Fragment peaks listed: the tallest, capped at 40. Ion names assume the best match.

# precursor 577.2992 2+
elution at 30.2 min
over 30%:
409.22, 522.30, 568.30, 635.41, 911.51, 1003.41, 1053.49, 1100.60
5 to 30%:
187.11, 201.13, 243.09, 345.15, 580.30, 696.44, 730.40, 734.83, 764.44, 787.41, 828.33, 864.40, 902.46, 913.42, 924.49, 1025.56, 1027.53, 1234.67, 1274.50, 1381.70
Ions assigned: y3 = 409.22 | y4 = 522.30 | y6 = 764.44 | y7 = 911.51 | y8 = 1025.56 | p-H2O(2+) = 568.30
Proposed peptide: QNFELLYAR
P(correct): 0.99
Could also be: none
Modified residues: none; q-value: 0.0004

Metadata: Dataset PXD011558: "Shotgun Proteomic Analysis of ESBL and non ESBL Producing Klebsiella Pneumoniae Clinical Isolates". Species sampled: Klebsiella pneumoniae subsp. pneumoniae KP5-1. The protein sample was treated with trypsin for digestion. What were the spectra measured on? TripleTOF 5600.